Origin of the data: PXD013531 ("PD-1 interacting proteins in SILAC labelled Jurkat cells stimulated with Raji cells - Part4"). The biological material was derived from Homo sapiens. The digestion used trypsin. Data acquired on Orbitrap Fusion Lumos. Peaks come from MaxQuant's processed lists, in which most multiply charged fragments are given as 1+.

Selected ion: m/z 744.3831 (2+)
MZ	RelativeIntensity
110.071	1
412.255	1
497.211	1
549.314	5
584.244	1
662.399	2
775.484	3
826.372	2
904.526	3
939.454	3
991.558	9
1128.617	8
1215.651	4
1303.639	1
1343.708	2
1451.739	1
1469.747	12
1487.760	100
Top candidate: SGGASHSELIHNLR[Label:13C(6)15N(4)] [firm]
Modified residues: a heavy SILAC label on R14
Molecular formula: C55[13C]6H100N18[15N]4O21
Theoretical neutral mass: 1486.7516 Da
Explained intensity: 91%
Bond coverage: 10 of 13
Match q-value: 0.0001
Protein's organism: Homo sapiens
Measured neutral mass: 1486.752 Da
Order taken from the database: S1-G2, G3-A4, N12-L13
Assignments:
mz,ion
110.071,Imm-H
412.255,y_3
497.211,b_6
549.314,y_4
584.244,b_7
662.399,y_5
775.484,y_6
826.372,b_9
904.526,y_7
939.454,b_10
991.558,y_8
1128.617,y_9
1215.651,y_10
1303.639,b_13
1343.708,y_12
1487.760,p